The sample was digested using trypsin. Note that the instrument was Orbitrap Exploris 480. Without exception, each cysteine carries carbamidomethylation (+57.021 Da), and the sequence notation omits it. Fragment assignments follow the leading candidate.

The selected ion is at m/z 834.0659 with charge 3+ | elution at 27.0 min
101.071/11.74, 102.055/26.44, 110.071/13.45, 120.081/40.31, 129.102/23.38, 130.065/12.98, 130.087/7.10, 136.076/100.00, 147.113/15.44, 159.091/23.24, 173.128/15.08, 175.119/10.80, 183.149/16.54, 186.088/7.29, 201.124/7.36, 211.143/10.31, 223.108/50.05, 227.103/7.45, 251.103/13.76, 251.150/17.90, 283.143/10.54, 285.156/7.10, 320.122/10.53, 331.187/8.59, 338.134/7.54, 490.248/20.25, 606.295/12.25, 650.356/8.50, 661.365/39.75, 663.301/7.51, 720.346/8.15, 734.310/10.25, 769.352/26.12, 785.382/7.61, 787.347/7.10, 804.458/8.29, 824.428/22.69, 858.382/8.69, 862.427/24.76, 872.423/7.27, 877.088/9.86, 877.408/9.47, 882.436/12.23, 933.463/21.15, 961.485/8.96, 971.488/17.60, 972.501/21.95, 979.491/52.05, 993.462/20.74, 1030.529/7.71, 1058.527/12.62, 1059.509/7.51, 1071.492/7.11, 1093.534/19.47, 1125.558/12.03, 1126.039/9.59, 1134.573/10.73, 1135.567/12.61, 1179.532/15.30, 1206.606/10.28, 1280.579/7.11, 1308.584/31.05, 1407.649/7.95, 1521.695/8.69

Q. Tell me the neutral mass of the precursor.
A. First m/z − 1.00728, then × 3: 2499.176 Da.

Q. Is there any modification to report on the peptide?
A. No reportable modification.

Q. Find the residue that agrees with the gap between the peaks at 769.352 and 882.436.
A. Gap: 113.084 | Match: leucine or isoleucine (L/I) | Residue mass: 113.084

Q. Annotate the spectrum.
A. [(147.11, "y1 +K"), (606.30, "y5"), (769.35, "y6 +Y"), (882.44, "y7 +L"), (979.49, "y8 +P"), (490.25, "y8 2+"), (1093.53, "y9 +N"), (251.10, "b2 +SY"), (338.13, "b3 +S"), (993.46, "b9"), (1179.53, "b10 +W"), (1308.58, "b11 +E"), (1407.65, "b12 +V"), (1521.70, "b13 +N"), (129.10, "y1-H2O"), (130.09, "y1-NH3"), (961.49, "y8-H2O"), (320.12, "b3-H2O"), (223.11, "a2"), (173.13, "internal-SL-CO"), (183.15, "internal-PL-CO"), (201.12, "internal-SL"), (211.14, "internal-PL"), (102.06, "E immonium"), (136.08, "Y immonium"), (159.09, "W immonium")]

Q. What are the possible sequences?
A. SYSLAGREEWEVNPLYCEAVK
Reliability: firm, 99%
Other contenders: -